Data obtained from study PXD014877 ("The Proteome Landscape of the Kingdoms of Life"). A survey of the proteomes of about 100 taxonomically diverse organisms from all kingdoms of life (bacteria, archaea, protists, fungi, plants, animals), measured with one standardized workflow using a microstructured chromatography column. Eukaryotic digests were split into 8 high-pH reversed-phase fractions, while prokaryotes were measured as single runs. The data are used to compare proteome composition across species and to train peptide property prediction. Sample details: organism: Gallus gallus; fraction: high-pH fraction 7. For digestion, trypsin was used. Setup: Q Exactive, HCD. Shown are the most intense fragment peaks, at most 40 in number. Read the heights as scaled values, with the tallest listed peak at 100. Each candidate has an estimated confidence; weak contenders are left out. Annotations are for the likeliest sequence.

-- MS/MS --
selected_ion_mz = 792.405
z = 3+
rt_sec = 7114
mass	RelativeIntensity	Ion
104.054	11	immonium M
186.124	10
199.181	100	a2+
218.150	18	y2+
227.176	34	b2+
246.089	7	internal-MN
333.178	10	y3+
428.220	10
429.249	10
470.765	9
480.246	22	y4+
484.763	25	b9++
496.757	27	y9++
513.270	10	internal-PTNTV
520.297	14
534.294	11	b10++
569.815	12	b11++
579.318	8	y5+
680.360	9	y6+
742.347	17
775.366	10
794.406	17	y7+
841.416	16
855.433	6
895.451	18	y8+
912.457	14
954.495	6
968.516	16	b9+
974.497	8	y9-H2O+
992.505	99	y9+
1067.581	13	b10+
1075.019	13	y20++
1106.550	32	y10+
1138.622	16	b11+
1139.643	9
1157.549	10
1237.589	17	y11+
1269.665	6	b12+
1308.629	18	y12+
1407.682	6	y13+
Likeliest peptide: LIGDAAK(cam)NQVAMNPTNTVFDAK (fair)
Neutral mass: 2374.193 Da